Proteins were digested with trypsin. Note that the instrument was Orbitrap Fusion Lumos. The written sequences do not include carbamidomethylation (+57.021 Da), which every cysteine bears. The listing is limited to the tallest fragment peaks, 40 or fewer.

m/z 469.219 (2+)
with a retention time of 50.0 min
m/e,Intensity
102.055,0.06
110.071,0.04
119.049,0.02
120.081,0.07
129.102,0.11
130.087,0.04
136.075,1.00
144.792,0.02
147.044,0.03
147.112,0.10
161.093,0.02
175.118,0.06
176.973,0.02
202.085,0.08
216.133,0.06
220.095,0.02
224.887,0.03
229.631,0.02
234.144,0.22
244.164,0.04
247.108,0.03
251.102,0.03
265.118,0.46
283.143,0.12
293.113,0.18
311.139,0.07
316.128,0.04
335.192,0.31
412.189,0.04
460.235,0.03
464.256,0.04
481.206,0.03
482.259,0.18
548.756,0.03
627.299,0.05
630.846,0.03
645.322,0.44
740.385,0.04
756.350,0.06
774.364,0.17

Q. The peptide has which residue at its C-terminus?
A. K = lysine.

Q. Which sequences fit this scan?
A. {"YEYFTSK": "99%"}

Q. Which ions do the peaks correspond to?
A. imm(Y) (136.075) | a2 (265.118) | y5 (645.322) | y3 (335.192) | y2 (234.144) | y4 (482.259) | b2 (293.113) | y6 (774.364) | internal-YF-CO (283.143) | y1-H2O (129.102) | y1 (147.112) | imm(F) (120.081) | internal-YF (311.139) | y6-H2O (756.350) | imm(E) (102.055) | y2-H2O (216.133) | y1-NH3 (130.087)

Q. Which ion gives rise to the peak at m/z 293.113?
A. mz=293.113; ion=b2; description=the first 2 residues (YE), charge 1+

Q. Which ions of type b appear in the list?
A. b2.

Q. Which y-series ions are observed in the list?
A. y1, y2, y3, y4, y5 and y6.